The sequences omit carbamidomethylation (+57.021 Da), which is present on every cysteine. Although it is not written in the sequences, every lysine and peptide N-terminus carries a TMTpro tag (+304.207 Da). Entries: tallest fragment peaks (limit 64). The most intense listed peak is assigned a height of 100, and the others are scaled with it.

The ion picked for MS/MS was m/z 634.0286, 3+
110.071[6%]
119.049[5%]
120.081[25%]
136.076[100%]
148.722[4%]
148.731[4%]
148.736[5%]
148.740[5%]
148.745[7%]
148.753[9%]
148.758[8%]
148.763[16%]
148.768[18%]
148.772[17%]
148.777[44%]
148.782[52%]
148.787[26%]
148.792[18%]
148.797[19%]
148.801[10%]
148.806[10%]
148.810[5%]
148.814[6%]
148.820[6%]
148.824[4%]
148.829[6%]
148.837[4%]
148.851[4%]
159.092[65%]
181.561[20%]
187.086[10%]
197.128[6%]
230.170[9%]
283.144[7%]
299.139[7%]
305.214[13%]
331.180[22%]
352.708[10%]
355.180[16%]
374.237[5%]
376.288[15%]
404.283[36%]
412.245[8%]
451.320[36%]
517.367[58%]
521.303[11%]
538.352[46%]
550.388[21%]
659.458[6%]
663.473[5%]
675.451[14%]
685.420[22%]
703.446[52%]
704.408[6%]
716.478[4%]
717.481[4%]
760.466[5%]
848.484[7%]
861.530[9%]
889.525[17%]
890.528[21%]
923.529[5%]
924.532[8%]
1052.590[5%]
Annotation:
451.320 y1 +K
538.352 y2 +S
685.420 y3 +F
848.484 y4 +Y
404.283 b1 +V
517.367 b2 +L
703.446 b3 +W
889.525 b4 +W
1052.590 b5 +Y
376.288 a1
675.451 a3
861.530 a4
120.081 immonium F
136.076 immonium Y
159.092 immonium W
305.214 tag ion
Sequence: VLWWYYFSK
How sure: 99%
Formula: C85[13C]14H136N14[15N]4O19
Error: +3.1 ppm
Cleavages seen: 8 of 8
Neutral mass: 1899.064 Da
Order not shown by the fragments: none

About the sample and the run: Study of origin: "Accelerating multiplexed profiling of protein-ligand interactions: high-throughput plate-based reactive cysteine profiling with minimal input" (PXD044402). The sample comes from Homo sapiens. Conditions of this sample: strain: HEK293T; material: cell lysate; extract: DBIA-labelled cysteine peptides, streptavidin enrichment. Enzyme used for proteolysis: trypsin. Run on Orbitrap Eclipse, fragmented with HCD.